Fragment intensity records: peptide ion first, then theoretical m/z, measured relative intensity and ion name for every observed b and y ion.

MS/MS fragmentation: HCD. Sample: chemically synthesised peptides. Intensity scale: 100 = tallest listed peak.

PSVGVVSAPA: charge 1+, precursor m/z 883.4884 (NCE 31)
440.250 (I=100.00) [b5+]
341.182 (I=66.99) [b4+]
539.319 (I=58.01) [b6+]
697.388 (I=36.01) [b8+]
187.108 (I=31.01) [y2+]
284.160 (I=25.00) [b3+]
626.351 (I=22.00) [b7+]
185.092 (I=13.00) [b2+]
258.145 (I=10.00) [y3+]

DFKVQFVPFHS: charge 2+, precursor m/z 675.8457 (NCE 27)
487.230 (I=100.00) [y4+]
618.325 (I=44.78) [b5+]
490.266 (I=41.80) [b4+]
243.109 (I=35.82) [y2+]
544.798 (I=32.84) [y9++]
864.461 (I=26.86) [b7+]
960.494 (I=26.86) [y8+]
861.425 (I=23.88) [y7+]
623.324 (I=22.39) [b10++]
586.298 (I=17.91) [y5+]
733.367 (I=17.91) [y6+]
391.198 (I=16.42) [b3+]
1108.583 (I=11.94) [b9+]
961.514 (I=10.45) [b8+]
765.393 (I=8.95) [b6+]
263.103 (I=4.48) [b2+]
390.177 (I=4.48) [y3+]
481.261 (I=2.98) [b8++]
1088.589 (I=2.98) [y9+]
106.050 (I=1.49) [y1+]

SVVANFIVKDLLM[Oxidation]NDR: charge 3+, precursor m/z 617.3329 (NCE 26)
832.445 (I=100.00) [y14++]
782.911 (I=42.99) [y13++]
187.108 (I=26.00) [b2+]
747.393 (I=18.99) [y12++]
616.837 (I=8.00) [y10++]
690.371 (I=8.00) [y11++]
286.176 (I=7.00) [b3+]
560.295 (I=6.00) [y9++]
510.761 (I=4.00) [y8++]
551.224 (I=4.00) [y4+]
664.308 (I=4.00) [y5+]
892.419 (I=4.00) [y7+]
1020.514 (I=4.00) [y8+]
1119.583 (I=4.00) [y9+]
175.119 (I=2.00) [y1+]
357.213 (I=2.00) [b4+]
618.325 (I=2.00) [b6+]
777.392 (I=2.00) [y6+]
404.189 (I=1.00) [y3+]

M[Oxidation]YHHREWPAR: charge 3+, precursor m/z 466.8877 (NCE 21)
476.249 (I=100.00) [y7++]
544.779 (I=83.01) [y8++]
407.720 (I=29.00) [y6++]
528.727 (I=21.00) [b7++]
343.209 (I=20.00) [y3+]
626.310 (I=20.00) [y9++]
448.165 (I=18.99) [b3+]
612.772 (I=15.00) [b9++]
435.687 (I=14.00) [b6++]
175.119 (I=10.00) [y1+]
585.224 (I=9.00) [b4+]
311.106 (I=7.00) [b2+]
371.166 (I=7.00) [b5++]
658.331 (I=6.00) [y5+]

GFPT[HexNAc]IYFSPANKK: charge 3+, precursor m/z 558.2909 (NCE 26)
734.888 (I=100.00) [y11++]
954.504 (I=61.26) [y8+]
205.097 (I=48.39) [b2+]
791.441 (I=35.47) [y7+]
644.373 (I=22.58) [y6+]
557.341 (I=20.96) [y5+]
1067.588 (I=20.96) [y9+]
534.298 (I=14.52) [y9++]
147.113 (I=8.06) [y1+]
686.361 (I=6.45) [y10++]
279.174 (I=3.23) [y5++]
302.150 (I=1.61) [b3+]